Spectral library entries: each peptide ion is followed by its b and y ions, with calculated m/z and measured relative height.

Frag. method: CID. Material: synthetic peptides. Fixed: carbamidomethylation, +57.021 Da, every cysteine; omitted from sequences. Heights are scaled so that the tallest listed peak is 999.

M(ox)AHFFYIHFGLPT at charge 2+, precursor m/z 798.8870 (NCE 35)
[330.202, 90] y3,
[356.139, 20] b3,
[503.207, 20] b4,
[532.245, 70] b8++,
[534.292, 30] y5,
[605.779, 60] b9++,
[634.289, 509] b10++,
[650.276, 50] b5,
[671.351, 60] y6,
[689.851, 170] y11++,
[690.832, 999] b11++,
[725.369, 70] y12++,
[739.358, 130] b12++,
[784.435, 40] y7,
[813.339, 30] b6,
[926.423, 100] b7,
[947.499, 40] y8,
[1063.482, 100] b8,
[1094.567, 80] y9,
[1210.550, 50] b9,
[1241.635, 60] y10,
[1267.572, 170] b10,
[1380.656, 250] b11

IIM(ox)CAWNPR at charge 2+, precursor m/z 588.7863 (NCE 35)
[175.119, 30] y1,
[227.175, 90] b2,
[272.172, 539] y2,
[374.211, 210] b3,
[386.215, 500] y3,
[475.702, 999] y7++,
[532.244, 100] y8++,
[534.241, 60] b4,
[572.294, 390] y4,
[605.279, 200] b5,
[643.331, 170] y5,
[791.358, 410] b6,
[803.362, 500] y6,
[905.401, 440] b7,
[950.397, 400] y7,
[1002.454, 30] b8

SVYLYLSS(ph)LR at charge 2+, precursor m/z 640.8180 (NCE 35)
[187.108, 40] b2,
[288.203, 270] y2,
[328.162, 10] y5++,
[350.171, 420] b3,
[409.694, 70] y6++,
[455.201, 839] y3,
[463.255, 360] b4,
[466.236, 20] y7++,
[542.233, 699] y4,
[547.768, 919] y8++,
[597.302, 50] y9++,
[626.318, 310] b5,
[655.317, 579] y5,
[739.403, 380] b6,
[818.381, 999] y6,
[826.435, 360] b7,
[931.465, 270] y7,
[993.433, 50] b8,
[1094.528, 350] y8,
[1106.517, 60] b9

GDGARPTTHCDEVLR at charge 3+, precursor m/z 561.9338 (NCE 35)
[173.056, 27] b2,
[175.119, 54] y1,
[230.077, 27] b3,
[288.203, 54] y2,
[387.271, 162] y3,
[396.189, 135] y6++,
[447.215, 432] b9++,
[457.215, 135] b5,
[464.719, 270] y7++,
[515.243, 162] y8++,
[516.314, 432] y4,
[527.230, 297] b10++,
[554.268, 324] b6,
[584.744, 216] b11++,
[614.293, 162] y10++,
[631.341, 567] y5,
[649.265, 243] b12++,
[655.316, 81] b7,
[692.344, 54] y11++,
[698.799, 297] b13++,
[727.862, 108] y12++,
[755.341, 243] b14++,
[756.363, 999] b8,
[791.372, 837] y6,
[893.422, 108] b9,
[928.431, 27] y7

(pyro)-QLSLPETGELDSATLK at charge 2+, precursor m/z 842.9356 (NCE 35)
[260.197, 10] y2,
[312.155, 30] b3,
[361.245, 50] y3,
[425.239, 90] b4,
[432.282, 20] y4,
[519.314, 40] y5,
[582.293, 50] y11++,
[630.820, 999] y12++,
[634.341, 90] y6,
[651.335, 40] b6,
[687.362, 120] y13++,
[730.878, 110] y14++,
[747.425, 170] y7,
[752.383, 70] b7,
[787.420, 40] y15++,
[809.404, 20] b8,
[876.467, 30] y8,
[933.489, 120] y9,
[938.447, 50] b9,
[1034.536, 170] y10,
[1051.531, 30] b10,
[1163.579, 30] y11,
[1166.558, 30] b11,
[1253.590, 10] b12,
[1260.632, 549] y12,
[1425.674, 20] b14,
[1538.758, 20] b15

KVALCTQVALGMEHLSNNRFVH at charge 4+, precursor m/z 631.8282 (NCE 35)
[228.171, 10] b2,
[299.208, 30] b3,
[336.682, 30] y5++,
[337.189, 20] b6++,
[375.197, 20] y9+++,
[393.704, 20] y6++,
[401.218, 40] b7++,
[402.214, 10] y3,
[412.292, 90] b4,
[418.211, 10] y10+++,
[437.220, 70] y7++,
[450.752, 40] b8++,
[461.891, 20] y11+++,
[480.898, 110] y12+++,
[486.271, 60] b9++,
[493.762, 30] y8++,
[513.599, 30] b14+++,
[518.593, 180] y13+++,
[542.272, 70] y14+++,
[542.813, 150] b10++,
[551.293, 20] b15+++,
[558.315, 30] y4,
[562.291, 130] y9++,
[571.324, 20] b11++,
[572.323, 70] b5,
[575.295, 110] y15+++,
[580.304, 20] b16+++,
[618.318, 90] b17+++,
[656.333, 30] b18+++,
[672.358, 20] y5,
[673.370, 60] b6,
[692.333, 160] y11++,
[701.365, 30] b13++,
[705.007, 80] y18+++,
[708.366, 40] b19+++,
[720.844, 999] y12++,
[742.702, 20] y19+++,
[757.389, 50] b20+++,
[766.381, 90] y20+++,
[769.895, 40] b14++,
[777.386, 679] y13++,
[786.401, 30] y6,
[790.412, 250] b21+++,
[799.404, 170] y21+++,
[801.429, 180] b7,
[812.904, 809] y14++,
[826.437, 90] b15++,
[862.438, 350] y15++,
[869.953, 60] b16++,
[873.433, 50] y7,
[900.497, 90] b8,
[926.974, 50] b17++,
[971.534, 110] b9,
[976.992, 30] y17++,
[986.517, 10] y8,
[1057.007, 30] y18++,
[1084.618, 10] b10

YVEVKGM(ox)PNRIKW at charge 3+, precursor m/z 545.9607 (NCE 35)
[205.097, 42] y1,
[263.139, 137] b2,
[333.192, 21] y2,
[392.182, 53] b3,
[407.240, 32] y6++,
[446.276, 21] y3,
[491.250, 84] b4,
[509.269, 105] y8++,
[517.752, 21] b9++,
[573.316, 158] y9++,
[602.377, 11] y4,
[622.850, 200] y10++,
[652.345, 32] b11++,
[676.366, 32] b6,
[687.372, 999] y11++,
[716.420, 473] y5,
[736.906, 273] y12++,
[813.473, 74] y6,
[1017.530, 21] y8

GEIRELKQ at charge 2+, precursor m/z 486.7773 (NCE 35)
[147.076, 180] y1,
[187.071, 30] b2,
[275.171, 90] y2,
[388.255, 140] y3,
[393.745, 699] y6++,
[413.743, 80] b7++,
[456.257, 50] b4,
[458.267, 10] y7++,
[517.298, 10] y4,
[585.299, 240] b5,
[673.399, 40] y5,
[698.383, 470] b6,
[786.483, 30] y6,
[826.478, 999] b7

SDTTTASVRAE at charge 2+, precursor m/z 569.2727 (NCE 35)
[203.066, 55] b2,
[219.098, 150] y2,
[304.114, 82] b3,
[375.199, 684] y3,
[405.162, 68] b4,
[460.228, 96] b9++,
[468.243, 164] y9++,
[474.267, 383] y4,
[495.746, 110] b10++,
[506.209, 192] b5,
[525.757, 150] y10++,
[561.299, 999] y5,
[577.246, 96] b6,
[632.336, 835] y6,
[664.278, 123] b7,
[733.384, 534] y7,
[763.347, 137] b8,
[834.432, 246] y8,
[919.448, 438] b9,
[935.479, 110] y9,
[990.485, 150] b10

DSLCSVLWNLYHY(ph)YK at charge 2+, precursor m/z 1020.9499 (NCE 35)
[310.176, 20] y2,
[316.150, 10] b3,
[476.181, 40] b4,
[553.206, 260] y3,
[563.213, 20] b5,
[662.281, 60] b6,
[690.265, 300] y4,
[739.847, 40] y10++,
[775.365, 90] b7,
[783.363, 110] y11++,
[853.328, 340] y5,
[863.378, 230] y12++,
[866.365, 30] b13++,
[919.920, 190] y13++,
[947.897, 20] b14++,
[961.445, 90] b8,
[963.436, 709] y14++,
[966.412, 260] y6,
[1075.488, 40] b9,
[1080.455, 679] y7,
[1188.572, 140] b10,
[1266.534, 999] y8,
[1351.635, 40] b11,
[1379.618, 939] y9,
[1478.687, 140] y10,
[1488.694, 160] b12,
[1565.719, 190] y11,
[1725.750, 30] y12,
[1731.724, 110] b13,
[1894.787, 90] b14

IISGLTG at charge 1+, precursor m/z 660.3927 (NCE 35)
[227.175, 20] b2,
[290.171, 10] y3,
[314.207, 20] b3,
[347.193, 20] y4,
[371.229, 460] b4,
[434.225, 290] y5,
[484.313, 999] b5,
[547.309, 60] y6,
[585.361, 739] b6